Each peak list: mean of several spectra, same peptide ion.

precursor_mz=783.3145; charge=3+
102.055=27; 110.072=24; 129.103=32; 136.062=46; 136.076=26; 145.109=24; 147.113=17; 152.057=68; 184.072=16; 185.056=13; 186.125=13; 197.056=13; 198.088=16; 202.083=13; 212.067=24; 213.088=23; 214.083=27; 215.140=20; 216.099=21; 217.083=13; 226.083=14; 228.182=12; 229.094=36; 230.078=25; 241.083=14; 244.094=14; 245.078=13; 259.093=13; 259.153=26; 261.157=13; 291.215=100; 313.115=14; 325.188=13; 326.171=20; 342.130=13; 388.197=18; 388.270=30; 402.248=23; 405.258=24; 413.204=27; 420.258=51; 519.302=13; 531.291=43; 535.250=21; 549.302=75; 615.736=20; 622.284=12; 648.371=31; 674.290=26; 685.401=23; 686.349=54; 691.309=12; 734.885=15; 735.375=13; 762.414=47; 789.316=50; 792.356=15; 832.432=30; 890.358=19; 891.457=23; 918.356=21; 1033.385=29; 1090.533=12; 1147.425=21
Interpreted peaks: y1 +K(itraq4) at 291.22, y2 +E at 420.26, y3 +E at 549.30, y4 +V at 648.37, y5 +N at 762.41, y6 +E at 891.46, b1 +(itraq4)-N at 259.15, b2 +E at 388.20, b5 +DGN at 674.29, b6 +D at 789.32, b7 +E at 918.36, b8 +D at 1033.39, b9 +N at 1147.43, y2-H2O at 402.25, y3-H2O at 531.29, a7 at 890.36, E immonium at 102.06, tag ion at 145.11
Proposed peptide: (itraq4)-NEDGNDEDNT(ph)EENVEEK(itraq4) 99%
PTMs: an iTRAQ 4-plex tag on the N-terminus, phosphorylation on T10 and an iTRAQ 4-plex tag on K17; Elemental formula: C83[13C]6H139N24[15N]2O46P; Theoretical neutral mass: 2346.9216 Da; Bonds covered: 13 of 16

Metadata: Material from Plasmodium falciparum was analysed. Peptide fragmentation: HCD.